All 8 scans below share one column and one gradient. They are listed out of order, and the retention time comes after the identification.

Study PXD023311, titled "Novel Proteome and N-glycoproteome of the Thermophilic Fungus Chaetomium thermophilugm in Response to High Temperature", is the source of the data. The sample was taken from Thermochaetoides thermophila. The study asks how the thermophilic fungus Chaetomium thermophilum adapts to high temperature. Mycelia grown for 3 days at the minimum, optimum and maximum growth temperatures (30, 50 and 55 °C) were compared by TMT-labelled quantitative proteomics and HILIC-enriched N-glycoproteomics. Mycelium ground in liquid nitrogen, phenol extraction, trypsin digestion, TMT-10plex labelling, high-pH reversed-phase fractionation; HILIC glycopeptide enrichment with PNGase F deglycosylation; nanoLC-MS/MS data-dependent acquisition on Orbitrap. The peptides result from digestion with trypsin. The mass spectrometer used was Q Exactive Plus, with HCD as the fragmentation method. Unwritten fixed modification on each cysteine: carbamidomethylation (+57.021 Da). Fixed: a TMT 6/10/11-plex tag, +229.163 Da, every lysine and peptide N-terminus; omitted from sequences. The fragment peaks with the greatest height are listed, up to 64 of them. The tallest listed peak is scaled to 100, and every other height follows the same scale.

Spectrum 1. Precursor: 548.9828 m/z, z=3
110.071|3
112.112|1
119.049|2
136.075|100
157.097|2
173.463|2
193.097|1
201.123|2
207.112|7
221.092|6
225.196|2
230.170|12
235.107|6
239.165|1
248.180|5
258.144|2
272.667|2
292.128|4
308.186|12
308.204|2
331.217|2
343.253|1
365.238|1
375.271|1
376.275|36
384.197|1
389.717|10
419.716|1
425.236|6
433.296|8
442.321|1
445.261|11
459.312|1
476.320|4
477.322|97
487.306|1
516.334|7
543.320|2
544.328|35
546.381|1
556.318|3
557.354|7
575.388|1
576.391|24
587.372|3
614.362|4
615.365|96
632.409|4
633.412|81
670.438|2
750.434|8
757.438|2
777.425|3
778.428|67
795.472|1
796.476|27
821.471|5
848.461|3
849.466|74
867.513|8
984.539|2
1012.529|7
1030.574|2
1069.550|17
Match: TNVAYAYGVTK
Posterior probability: 99%
Close rivals: nothing close
Interpreted peaks: {"136.075": "imm Y", "157.097": "internal GV", "193.097": "internal YG-CO", "201.123": "internal VT", "207.112": "internal AY-CO", "221.092": "internal YG", "230.170": "cleaved tag", "235.107": "internal AY", "239.165": "y2(2+)", "258.144": "internal GVT", "292.128": "internal AYG", "308.204": "y4-H2O(2+)", "331.217": "b1", "376.275": "y1", "445.261": "b2", "459.312": "y2-H2O", "477.322": "y2", "516.334": "a3", "544.328": "b3", "576.391": "y3", "587.372": "a4", "615.365": "b4", "633.412": "y4", "750.434": "a5", "778.428": "b5", "796.476": "y5", "821.471": "a6", "849.466": "b6", "867.513": "y6", "984.539": "a7", "1012.529": "b7", "1030.574": "y7", "1069.550": "b8"}
RT (min): 19.6

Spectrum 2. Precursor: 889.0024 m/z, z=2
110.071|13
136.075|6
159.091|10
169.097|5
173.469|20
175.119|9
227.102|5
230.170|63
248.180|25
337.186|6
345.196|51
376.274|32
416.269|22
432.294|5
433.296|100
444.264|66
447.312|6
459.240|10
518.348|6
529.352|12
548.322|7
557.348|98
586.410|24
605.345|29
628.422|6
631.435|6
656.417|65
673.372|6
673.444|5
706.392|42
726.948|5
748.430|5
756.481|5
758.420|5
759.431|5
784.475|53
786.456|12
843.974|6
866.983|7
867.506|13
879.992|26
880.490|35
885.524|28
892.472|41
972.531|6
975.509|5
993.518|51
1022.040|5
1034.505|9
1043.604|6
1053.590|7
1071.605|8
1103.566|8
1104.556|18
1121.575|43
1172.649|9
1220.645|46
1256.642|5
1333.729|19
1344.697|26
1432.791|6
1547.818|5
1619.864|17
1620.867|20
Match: DVIVQTWTGDGK
Posterior probability: 90%
Close rivals: nothing close
Interpreted peaks: {"159.091": "imm W", "230.170": "cleaved tag", "345.196": "b1", "376.274": "y1", "416.269": "a2", "433.296": "y2", "444.264": "b2", "529.352": "a3", "548.322": "y3", "557.348": "b3", "605.345": "y4", "628.422": "a4", "656.417": "b4", "706.392": "y5", "756.481": "a5", "784.475": "b5", "867.506": "b6-H2O", "879.992": "parent-H2O(2+)", "880.490": "parent-NH3(2+)", "885.524": "b6", "892.472": "y6", "975.509": "y7-H2O", "993.518": "y7", "1043.604": "a7", "1053.590": "b7-H2O", "1071.605": "b7", "1103.566": "y8-H2O", "1104.556": "y8-NH3", "1121.575": "y8", "1172.649": "b8", "1220.645": "y9", "1333.729": "y10", "1344.697": "b10", "1432.791": "y11"}
RT (min): 24.7

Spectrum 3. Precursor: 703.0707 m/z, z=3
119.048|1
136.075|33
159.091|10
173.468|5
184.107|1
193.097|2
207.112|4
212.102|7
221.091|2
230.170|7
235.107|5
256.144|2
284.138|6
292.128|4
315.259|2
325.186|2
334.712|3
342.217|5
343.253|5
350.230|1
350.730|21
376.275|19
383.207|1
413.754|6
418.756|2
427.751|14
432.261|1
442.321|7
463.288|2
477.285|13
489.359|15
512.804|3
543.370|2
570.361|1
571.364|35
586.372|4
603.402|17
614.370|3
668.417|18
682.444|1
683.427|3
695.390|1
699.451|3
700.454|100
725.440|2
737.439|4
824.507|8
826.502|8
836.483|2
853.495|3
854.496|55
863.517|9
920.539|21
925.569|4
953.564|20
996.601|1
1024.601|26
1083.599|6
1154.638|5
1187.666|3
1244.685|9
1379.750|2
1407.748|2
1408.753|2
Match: IVEPWVAYGYPNLK
Posterior probability: 99%
Close rivals: nothing close
Interpreted peaks: {"136.075": "imm Y", "159.091": "imm W", "184.107": "internal PN-CO", "193.097": "internal YG-CO", "207.112": "internal AY-CO", "212.102": "internal PN", "221.091": "internal YG", "230.170": "cleaved tag", "235.107": "internal AY", "256.144": "internal PW-CO", "284.138": "internal PW", "292.128": "internal AYG", "315.259": "a1", "325.186": "internal PNL", "342.217": "y4-NH3(2+)", "343.253": "b1", "350.730": "y4(2+)", "376.275": "y1", "383.207": "internal PWV", "432.261": "y5(2+)", "442.321": "b2", "489.359": "y2", "543.370": "a3", "571.364": "b3", "586.372": "y3-NH3", "603.402": "y3", "668.417": "b4", "682.444": "y4-H2O", "683.427": "y4-NH3", "700.454": "y4", "826.502": "a5", "836.483": "b5-H2O", "854.496": "b5", "863.517": "y5", "920.539": "y6", "925.569": "a6", "953.564": "b6", "996.601": "a7", "1024.601": "b7", "1083.599": "y7", "1154.638": "y8", "1187.666": "b8", "1244.685": "b9", "1379.750": "a10", "1407.748": "b10", "1408.753": "b10+i"}
RT (min): 32.9

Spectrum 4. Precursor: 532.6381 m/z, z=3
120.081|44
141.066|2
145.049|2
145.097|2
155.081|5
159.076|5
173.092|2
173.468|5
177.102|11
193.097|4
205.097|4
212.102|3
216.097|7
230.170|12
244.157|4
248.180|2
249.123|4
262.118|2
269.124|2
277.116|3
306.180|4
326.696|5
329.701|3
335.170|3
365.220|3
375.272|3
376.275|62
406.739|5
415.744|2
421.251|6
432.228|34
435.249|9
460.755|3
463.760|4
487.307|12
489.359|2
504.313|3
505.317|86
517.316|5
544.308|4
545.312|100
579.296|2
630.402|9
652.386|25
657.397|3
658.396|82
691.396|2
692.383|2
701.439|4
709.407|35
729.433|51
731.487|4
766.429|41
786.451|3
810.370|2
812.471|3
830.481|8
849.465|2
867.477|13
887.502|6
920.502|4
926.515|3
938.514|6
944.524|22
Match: SDLIATGGFEK
Posterior probability: 99%
Close rivals: nothing close
Interpreted peaks: {"120.081": "imm F", "141.066": "internal TG-H2O", "145.097": "internal AT-CO", "155.081": "internal AT-H2O", "159.076": "internal TG", "173.092": "internal AT", "177.102": "internal GF-CO", "205.097": "internal GF", "216.097": "internal TGG", "230.170": "cleaved tag", "244.157": "y2-H2O(2+)", "249.123": "internal FE-CO", "262.118": "internal GGF", "277.116": "internal FE", "326.696": "y3(2+)", "376.275": "y1", "432.228": "b2", "460.755": "y7-H2O(2+)", "487.307": "y2-H2O", "505.317": "y2", "517.316": "a3", "545.312": "b3", "630.402": "a4", "652.386": "y3", "658.396": "b4", "691.396": "y4-H2O", "692.383": "y4-NH3", "701.439": "a5", "709.407": "y4", "729.433": "b5", "766.429": "y5", "812.471": "b6-H2O", "830.481": "b6", "849.465": "y6-H2O", "867.477": "y6", "887.502": "b7", "920.502": "y7-H2O", "926.515": "b8-H2O", "938.514": "y7", "944.524": "b8"}
RT (min): 23.4

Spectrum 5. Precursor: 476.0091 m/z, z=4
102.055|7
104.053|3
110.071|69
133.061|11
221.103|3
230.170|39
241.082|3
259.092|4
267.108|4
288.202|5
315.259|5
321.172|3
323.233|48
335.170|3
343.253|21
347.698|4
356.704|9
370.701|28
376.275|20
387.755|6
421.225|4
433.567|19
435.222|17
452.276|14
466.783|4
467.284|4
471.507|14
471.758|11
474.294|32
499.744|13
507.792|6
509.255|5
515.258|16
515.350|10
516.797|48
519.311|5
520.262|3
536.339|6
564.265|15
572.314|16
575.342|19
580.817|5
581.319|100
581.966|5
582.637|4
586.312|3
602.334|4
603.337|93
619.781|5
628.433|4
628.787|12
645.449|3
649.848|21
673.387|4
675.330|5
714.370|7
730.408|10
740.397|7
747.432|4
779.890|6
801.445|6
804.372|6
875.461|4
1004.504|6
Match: LMEHEEEEIRK
Posterior probability: 99%
Close rivals: nothing close
Interpreted peaks: {"102.055": "imm E", "104.053": "imm M", "110.071": "imm H", "230.170": "cleaved tag", "241.082": "internal EE-H2O", "259.092": "internal EE", "267.108": "internal EH", "315.259": "a1", "323.233": "y3(2+)", "343.253": "b1", "370.701": "b4(2+)", "376.275": "y1", "387.755": "y4(2+)", "433.567": "y8(3+)", "435.222": "b5(2+)", "452.276": "y5(2+)", "471.507": "parent-H2O(4+)", "471.758": "parent-NH3(4+)", "474.294": "b2", "499.744": "b6(2+)", "507.792": "y6-H2O(2+)", "509.255": "b10(3+)", "515.350": "y2-NH3", "516.797": "y6(2+)", "520.262": "y10(3+)", "564.265": "b7(2+)", "572.314": "y7-H2O(2+)", "575.342": "a3", "581.319": "y7(2+)", "603.337": "b3", "619.781": "b8-H2O(2+)", "628.433": "y3-NH3", "628.787": "b8(2+)", "649.848": "y8(2+)", "714.370": "y9(2+)", "740.397": "b4", "779.890": "y10(2+)"}
RT (min): 14.8

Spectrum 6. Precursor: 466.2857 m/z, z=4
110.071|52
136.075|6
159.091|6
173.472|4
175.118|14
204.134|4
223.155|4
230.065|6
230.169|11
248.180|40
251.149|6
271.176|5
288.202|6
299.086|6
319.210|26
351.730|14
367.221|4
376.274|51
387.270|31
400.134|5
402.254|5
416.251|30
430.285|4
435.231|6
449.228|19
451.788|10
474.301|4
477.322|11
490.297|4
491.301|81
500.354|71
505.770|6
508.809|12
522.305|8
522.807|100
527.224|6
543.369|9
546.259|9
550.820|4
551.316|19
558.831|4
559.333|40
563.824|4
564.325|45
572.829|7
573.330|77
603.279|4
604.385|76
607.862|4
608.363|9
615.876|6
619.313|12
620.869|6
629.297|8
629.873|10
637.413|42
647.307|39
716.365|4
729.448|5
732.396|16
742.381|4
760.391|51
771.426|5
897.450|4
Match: KDEVNTLLDK
Posterior probability: 99%
Close rivals: nothing close
Interpreted peaks: {"230.169": "cleaved tag", "351.730": "b2(2+)", "376.274": "y1", "416.251": "b3(2+)", "491.301": "y2", "522.807": "b5(2+)", "564.325": "b6-H2O(2+)", "573.330": "b6(2+)", "604.385": "y3", "620.869": "b7-H2O(2+)", "629.873": "b7(2+)"}
RT (min): 21.6

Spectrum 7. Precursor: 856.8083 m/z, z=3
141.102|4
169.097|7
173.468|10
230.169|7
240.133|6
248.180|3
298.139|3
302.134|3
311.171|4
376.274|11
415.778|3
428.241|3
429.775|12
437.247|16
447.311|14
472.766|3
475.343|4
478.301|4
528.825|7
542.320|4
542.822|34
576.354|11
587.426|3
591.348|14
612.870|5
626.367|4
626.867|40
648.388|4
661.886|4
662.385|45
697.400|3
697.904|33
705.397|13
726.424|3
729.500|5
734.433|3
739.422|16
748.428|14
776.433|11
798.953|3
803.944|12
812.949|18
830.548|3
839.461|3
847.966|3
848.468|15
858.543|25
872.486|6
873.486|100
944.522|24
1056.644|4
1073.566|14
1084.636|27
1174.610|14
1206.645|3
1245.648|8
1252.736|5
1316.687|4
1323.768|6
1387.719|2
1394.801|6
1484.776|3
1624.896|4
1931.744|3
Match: KAAEPEPAAATEAPAEEAK
Posterior probability: 99%
Close rivals: nothing close
Interpreted peaks: {"141.102": "internal PA-CO", "169.097": "internal PA", "230.169": "cleaved tag", "240.133": "internal PAA", "298.139": "internal AEP", "302.134": "internal ATE", "311.171": "internal PAAA", "376.274": "y1", "428.241": "y6-H2O(2+)", "429.775": "b4(2+)", "437.247": "y6(2+)", "447.311": "y2", "472.766": "y7(2+)", "478.301": "b5(2+)", "542.822": "b6(2+)", "576.354": "y3", "587.426": "b1", "591.348": "b7(2+)", "626.867": "b8(2+)", "662.385": "b9(2+)", "697.904": "b10(2+)", "705.397": "y4", "729.500": "b3", "739.422": "b11-H2O(2+)", "748.428": "b11(2+)", "776.433": "y5", "803.944": "b12-H2O(2+)", "812.949": "b12(2+)", "830.548": "a4", "839.461": "b13-H2O(2+)", "848.468": "b13(2+)", "858.543": "b4", "873.486": "y6", "944.522": "y7", "1056.644": "a6", "1073.566": "y8", "1084.636": "b6", "1174.610": "y9", "1245.648": "y10", "1252.736": "b8", "1316.687": "y11", "1323.768": "b9", "1387.719": "y12", "1394.801": "b10", "1484.776": "y13", "1624.896": "b12"}
RT (min): 13.1

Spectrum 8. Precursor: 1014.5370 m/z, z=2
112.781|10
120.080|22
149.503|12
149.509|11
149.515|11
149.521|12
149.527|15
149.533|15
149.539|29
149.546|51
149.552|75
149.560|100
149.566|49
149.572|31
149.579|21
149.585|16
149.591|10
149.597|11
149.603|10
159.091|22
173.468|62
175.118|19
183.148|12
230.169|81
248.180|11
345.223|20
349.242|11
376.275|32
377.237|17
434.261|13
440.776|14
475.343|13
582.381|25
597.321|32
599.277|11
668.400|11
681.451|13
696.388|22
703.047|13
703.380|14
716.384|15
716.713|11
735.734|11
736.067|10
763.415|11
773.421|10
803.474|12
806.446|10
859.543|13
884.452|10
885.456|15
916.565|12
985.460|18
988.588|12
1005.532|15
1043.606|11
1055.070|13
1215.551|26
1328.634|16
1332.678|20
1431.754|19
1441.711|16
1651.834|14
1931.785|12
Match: FGYVCETEILIEGLR
Posterior probability: 99%
Close rivals: nothing close
Interpreted peaks: {"120.080": "imm F", "175.118": "y1", "230.169": "cleaved tag", "345.223": "y3", "349.242": "a1", "377.237": "b1", "434.261": "b2", "597.321": "b3", "696.388": "b4", "716.384": "y12(2+)", "985.460": "b6", "1005.532": "parent-H2O(2+)", "1043.606": "y9", "1215.551": "b8", "1328.634": "b9", "1332.678": "y11", "1431.754": "y12", "1441.711": "b10", "1651.834": "y14"}
RT (min): 35.2